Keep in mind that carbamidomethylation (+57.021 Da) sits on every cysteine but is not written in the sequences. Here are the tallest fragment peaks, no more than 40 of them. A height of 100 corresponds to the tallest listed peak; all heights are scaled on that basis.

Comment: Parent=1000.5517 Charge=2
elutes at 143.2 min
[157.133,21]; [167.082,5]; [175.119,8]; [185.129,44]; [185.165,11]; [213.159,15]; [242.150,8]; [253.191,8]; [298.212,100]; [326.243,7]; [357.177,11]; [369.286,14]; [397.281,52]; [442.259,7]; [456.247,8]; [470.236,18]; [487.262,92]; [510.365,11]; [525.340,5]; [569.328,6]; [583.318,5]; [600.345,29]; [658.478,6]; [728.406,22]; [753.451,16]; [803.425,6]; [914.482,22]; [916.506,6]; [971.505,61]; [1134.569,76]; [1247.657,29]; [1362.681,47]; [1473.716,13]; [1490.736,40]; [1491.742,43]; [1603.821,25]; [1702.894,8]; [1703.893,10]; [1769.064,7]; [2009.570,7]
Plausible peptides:
1. AIIVIQDIYGWQLPNTR 0.99
Mods: none
Elemental formula: C93H146N24O25
From protein: Carboxymethylenebutenolidase homolog (CMBL, A0A671XEN8)
Protein positions: 44-60
Precursor neutral mass: 1999.089 Da
Stretches of unproven order: A1-I2, P14-T16
Peak assignments:
157.133,a2
175.119,y1
185.129,b2
185.165,internal IV-CO
213.159,internal IV
242.150,internal IQ
298.212,b3
326.243,internal IIV
357.177,internal IQD
369.286,a4
397.281,b4
456.247,internal VIQD
470.236,y4-NH3
487.262,y4
510.365,b5
583.318,y5-NH3
600.345,y5
728.406,y6
753.451,b7
914.482,y7
971.505,y8
1134.569,y9
1247.657,y10
1362.681,y11
1473.716,y12-NH3
1490.736,y12
1491.742,y12 13C
1603.821,y13
1702.894,y14
1703.893,y14 13C

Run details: Species sampled: Sparus aurata. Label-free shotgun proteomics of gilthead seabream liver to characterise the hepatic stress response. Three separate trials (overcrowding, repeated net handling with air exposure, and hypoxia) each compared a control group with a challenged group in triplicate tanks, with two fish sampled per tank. enzyme=trypsin. MS/MS acquired on Q Exactive.